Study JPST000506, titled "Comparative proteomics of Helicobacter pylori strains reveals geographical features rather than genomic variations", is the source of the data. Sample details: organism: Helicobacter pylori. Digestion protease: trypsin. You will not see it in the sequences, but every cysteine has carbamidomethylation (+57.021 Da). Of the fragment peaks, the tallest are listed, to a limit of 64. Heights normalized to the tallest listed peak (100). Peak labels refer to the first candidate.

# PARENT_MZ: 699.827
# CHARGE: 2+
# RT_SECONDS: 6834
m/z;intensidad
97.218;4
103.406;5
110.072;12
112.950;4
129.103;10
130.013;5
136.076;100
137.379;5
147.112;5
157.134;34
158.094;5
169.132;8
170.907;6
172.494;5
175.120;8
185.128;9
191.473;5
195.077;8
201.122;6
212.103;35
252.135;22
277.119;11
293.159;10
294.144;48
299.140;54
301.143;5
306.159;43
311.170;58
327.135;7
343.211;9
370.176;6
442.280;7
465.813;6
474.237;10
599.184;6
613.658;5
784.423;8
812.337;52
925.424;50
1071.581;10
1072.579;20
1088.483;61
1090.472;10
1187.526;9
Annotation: [(136.08, "immonium Y"), (158.09, "y1-NH3"), (175.12, "y1"), (195.08, "b2-NH3"), (212.10, "b2"), (293.16, "b3-H2O"), (294.14, "b3-NH3"), (306.16, "y2"), (311.17, "b3"), (474.24, "b4"), (812.34, "y6"), (925.42, "y7"), (1088.48, "y8")]
Rank 1: NPVYINYNDMR (confidence 50%); else NPVYLNYNDMR (confidence 50%)
The sequence fits with Ile and with Leu.
Precursor neutral mass: 1397.639 Da